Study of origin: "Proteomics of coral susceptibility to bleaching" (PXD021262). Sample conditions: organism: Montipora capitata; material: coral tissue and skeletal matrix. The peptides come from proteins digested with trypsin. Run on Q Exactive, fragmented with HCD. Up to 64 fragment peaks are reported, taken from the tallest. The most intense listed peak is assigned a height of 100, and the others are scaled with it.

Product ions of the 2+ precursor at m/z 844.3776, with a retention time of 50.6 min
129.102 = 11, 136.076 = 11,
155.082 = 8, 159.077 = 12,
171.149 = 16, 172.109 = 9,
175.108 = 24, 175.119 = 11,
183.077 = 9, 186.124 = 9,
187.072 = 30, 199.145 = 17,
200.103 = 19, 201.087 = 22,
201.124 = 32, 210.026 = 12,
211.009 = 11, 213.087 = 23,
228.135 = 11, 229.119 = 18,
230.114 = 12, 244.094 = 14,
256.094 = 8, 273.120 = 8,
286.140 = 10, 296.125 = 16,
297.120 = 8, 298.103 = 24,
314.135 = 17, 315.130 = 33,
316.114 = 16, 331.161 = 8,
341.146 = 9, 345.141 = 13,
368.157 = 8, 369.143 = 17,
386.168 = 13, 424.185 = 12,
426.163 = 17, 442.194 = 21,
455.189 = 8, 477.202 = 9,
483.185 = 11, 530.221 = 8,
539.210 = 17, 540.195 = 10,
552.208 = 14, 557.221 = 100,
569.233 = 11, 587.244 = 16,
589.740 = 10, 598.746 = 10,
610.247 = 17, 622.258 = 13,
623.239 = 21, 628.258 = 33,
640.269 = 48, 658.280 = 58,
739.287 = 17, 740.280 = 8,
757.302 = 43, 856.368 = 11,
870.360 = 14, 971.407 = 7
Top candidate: QADAGGSAPDTQDAEVVG
Reliability: 90%
Calculated monoisotopic mass: 1686.7333 Da
Explained intensity: 52%
Backbone bonds with an ion: 8 of 17
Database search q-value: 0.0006
Peptide ends: one end was not made by the enzyme
Peaks accounted for: 557.221: internal PDTQD, 658.280: b8, 640.269: b8-H2O, 315.130: b3, 628.258: internal PDTQDA, 298.103: b3-NH3, 175.108: y2, 442.194: internal PDTQ, 200.103: b2, 369.143: b4-NH3, 426.163: b5-NH3, 314.135: internal PDT, 316.114: internal DAE, 296.125: internal PDT-H2O, 587.244: b7, 870.360: b10, 244.094: internal DAG, 386.168: b4, 345.141: internal DTQ, 483.185: b6-NH3, 569.233: b7-H2O, 172.109: a2, 183.077: b2-NH3, 297.120: b3-H2O, 273.120: internal AGGS, 368.157: b4-H2O, 971.407: b11